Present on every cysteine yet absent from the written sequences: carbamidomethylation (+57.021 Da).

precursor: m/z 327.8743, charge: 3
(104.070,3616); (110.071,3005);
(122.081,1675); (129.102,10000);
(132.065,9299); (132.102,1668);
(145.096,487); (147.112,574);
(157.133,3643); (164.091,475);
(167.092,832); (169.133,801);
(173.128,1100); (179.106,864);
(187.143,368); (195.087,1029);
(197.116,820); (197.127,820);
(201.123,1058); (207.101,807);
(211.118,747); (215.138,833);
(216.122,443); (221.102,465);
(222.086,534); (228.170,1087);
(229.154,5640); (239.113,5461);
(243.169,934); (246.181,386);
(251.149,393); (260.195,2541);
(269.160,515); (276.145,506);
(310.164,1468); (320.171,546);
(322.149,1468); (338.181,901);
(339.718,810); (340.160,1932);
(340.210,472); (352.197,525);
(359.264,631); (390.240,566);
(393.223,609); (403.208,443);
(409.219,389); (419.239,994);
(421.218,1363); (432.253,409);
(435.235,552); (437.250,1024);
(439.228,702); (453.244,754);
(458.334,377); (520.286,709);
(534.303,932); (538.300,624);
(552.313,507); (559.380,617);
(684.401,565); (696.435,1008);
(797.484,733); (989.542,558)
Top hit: ALTHTVVKL
ID confidence: 0.99
Other candidates: n/a
PTMs: none; Elemental formula: C45H80N12O12; Calculated monoisotopic mass: 980.6019 Da; Precursor mass error: -0.8 ppm; Intensity explained: 20%; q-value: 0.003; Protein match: Zinc finger MYM-type protein 6 (ZMYM6, O95789); Protein positions: 420-428; Order not fixed by the main ion series: A1-L2
Ion assignments:
(104.070,3616) <?>; (110.071,3005) <imm H>;
(122.081,1675) <?>; (129.102,10000) <?>;
(132.065,9299) <?>; (132.102,1668) <y1>;
(145.096,487) <?>; (147.112,574) <?>;
(157.133,3643) <a2>; (164.091,475) <?>;
(167.092,832) <?>; (169.133,801) <?>;
(173.128,1100) <?>; (179.106,864) <?>;
(187.143,368) <?>; (195.087,1029) <?>;
(197.116,820) <?>; (197.127,820) <?>;
(201.123,1058) <?>; (207.101,807) <?>;
(211.118,747) <?>; (215.138,833) <?>;
(216.122,443) <?>; (221.102,465) <?>;
(222.086,534) <?>; (228.170,1087) <?>;
(229.154,5640) <?>; (239.113,5461) <?>;
(243.169,934) <y2-17>; (246.181,386) <?>;
(251.149,393) <?>; (260.195,2541) <y2>;
(269.160,515) <?>; (276.145,506) <?>;
(310.164,1468) <?>; (320.171,546) <?>;
(322.149,1468) <?>; (338.181,901) <?>;
(339.718,810) <y6-18^2+>; (340.160,1932) <?>;
(340.210,472) <y6-17^2+>; (352.197,525) <?>;
(359.264,631) <y3>; (390.240,566) <y7-18^2+>;
(393.223,609) <?>; (403.208,443) <?>;
(409.219,389) <?>; (419.239,994) <?>;
(421.218,1363) <?>; (432.253,409) <?>;
(435.235,552) <?>; (437.250,1024) <?>;
(439.228,702) <?>; (453.244,754) <?>;
(458.334,377) <y4>; (520.286,709) <?>;
(534.303,932) <?>; (538.300,624) <?>;
(552.313,507) <?>; (559.380,617) <y5>;
(684.401,565) <?>; (696.435,1008) <y6>;
(797.484,733) <y7>; (989.542,558) <?>

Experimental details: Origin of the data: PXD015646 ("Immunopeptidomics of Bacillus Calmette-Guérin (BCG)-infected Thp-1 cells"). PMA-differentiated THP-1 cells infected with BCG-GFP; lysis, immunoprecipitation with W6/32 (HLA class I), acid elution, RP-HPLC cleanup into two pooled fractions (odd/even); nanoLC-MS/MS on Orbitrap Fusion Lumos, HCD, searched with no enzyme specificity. The sample: organism: Homo sapiens infected with Mycobacterium bovis BCG; strain: THP-1; material: macrophage-like cells (PMA-differentiated); treatment: infection with BCG-GFP; extract: HLA class I-bound peptides (W6/32 immunoprecipitation); fraction: pooled odd HPLC fractions. These are peptides measured without any protease digest. What were the spectra measured on? Orbitrap Fusion Lumos.